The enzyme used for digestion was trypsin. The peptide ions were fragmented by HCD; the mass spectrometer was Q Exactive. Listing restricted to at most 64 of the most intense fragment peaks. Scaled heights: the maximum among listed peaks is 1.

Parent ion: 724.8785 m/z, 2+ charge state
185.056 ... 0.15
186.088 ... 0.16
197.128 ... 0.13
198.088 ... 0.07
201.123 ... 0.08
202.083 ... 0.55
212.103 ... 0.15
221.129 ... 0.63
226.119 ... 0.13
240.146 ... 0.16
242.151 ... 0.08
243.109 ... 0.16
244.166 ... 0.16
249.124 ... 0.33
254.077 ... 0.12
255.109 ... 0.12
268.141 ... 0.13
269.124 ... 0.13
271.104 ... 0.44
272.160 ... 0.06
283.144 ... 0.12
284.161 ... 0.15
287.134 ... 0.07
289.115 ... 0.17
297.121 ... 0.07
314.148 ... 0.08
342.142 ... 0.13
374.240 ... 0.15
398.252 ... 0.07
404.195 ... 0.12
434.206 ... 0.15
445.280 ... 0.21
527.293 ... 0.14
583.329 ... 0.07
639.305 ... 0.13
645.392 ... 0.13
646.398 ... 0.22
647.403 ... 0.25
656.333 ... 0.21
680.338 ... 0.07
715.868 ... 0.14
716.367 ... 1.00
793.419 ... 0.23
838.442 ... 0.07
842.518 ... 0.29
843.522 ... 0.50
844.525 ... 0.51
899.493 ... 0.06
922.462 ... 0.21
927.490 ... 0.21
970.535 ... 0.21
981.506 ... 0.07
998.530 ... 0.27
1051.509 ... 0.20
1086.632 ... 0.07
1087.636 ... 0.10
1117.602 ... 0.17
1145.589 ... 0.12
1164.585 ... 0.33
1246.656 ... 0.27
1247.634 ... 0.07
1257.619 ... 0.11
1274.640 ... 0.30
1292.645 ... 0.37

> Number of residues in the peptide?
Residue count: 12.

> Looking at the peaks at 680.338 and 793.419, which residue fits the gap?
The gap amounts to 113.081; the matching residue is leucine or isoleucine (L/I) at residue mass 113.084.

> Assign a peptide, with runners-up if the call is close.
RQIEEISAAFER, probability 0.99

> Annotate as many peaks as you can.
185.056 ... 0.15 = unassigned
186.088 ... 0.16 = unassigned
197.128 ... 0.13 = unassigned
198.088 ... 0.07 = unassigned
201.123 ... 0.08 = unassigned
202.083 ... 0.55 = unassigned
212.103 ... 0.15 = unassigned
221.129 ... 0.63 = unassigned
226.119 ... 0.13 = unassigned
240.146 ... 0.16 = unassigned
242.151 ... 0.08 = unassigned
243.109 ... 0.16 = unassigned
244.166 ... 0.16 = unassigned
249.124 ... 0.33 = unassigned
254.077 ... 0.12 = unassigned
255.109 ... 0.12 = unassigned
268.141 ... 0.13 = b2-NH3
269.124 ... 0.13 = unassigned
271.104 ... 0.44 = unassigned
272.160 ... 0.06 = int. ISA
283.144 ... 0.12 = unassigned
284.161 ... 0.15 = unassigned
287.134 ... 0.07 = y2-NH3
289.115 ... 0.17 = unassigned
297.121 ... 0.07 = unassigned
314.148 ... 0.08 = unassigned
342.142 ... 0.13 = unassigned
374.240 ... 0.15 = unassigned
398.252 ... 0.07 = b3
404.195 ... 0.12 = unassigned
434.206 ... 0.15 = y3-NH3
445.280 ... 0.21 = unassigned
527.293 ... 0.14 = b4
583.329 ... 0.07 = unassigned
639.305 ... 0.13 = b5-NH3
645.392 ... 0.13 = unassigned
646.398 ... 0.22 = unassigned
647.403 ... 0.25 = unassigned
656.333 ... 0.21 = b5
680.338 ... 0.07 = y6
715.868 ... 0.14 = prec-H2O++
716.367 ... 1.00 = prec-NH3++
793.419 ... 0.23 = y7
838.442 ... 0.07 = b7-H2O
842.518 ... 0.29 = unassigned
843.522 ... 0.50 = unassigned
844.525 ... 0.51 = unassigned
899.493 ... 0.06 = a8
922.462 ... 0.21 = y8
927.490 ... 0.21 = b8
970.535 ... 0.21 = a9
981.506 ... 0.07 = b9-NH3
998.530 ... 0.27 = b9
1051.509 ... 0.20 = y9
1086.632 ... 0.07 = unassigned
1087.636 ... 0.10 = unassigned
1117.602 ... 0.17 = a10
1145.589 ... 0.12 = b10
1164.585 ... 0.33 = y10
1246.656 ... 0.27 = unassigned
1247.634 ... 0.07 = unassigned
1257.619 ... 0.11 = b11-NH3
1274.640 ... 0.30 = b11
1292.645 ... 0.37 = y11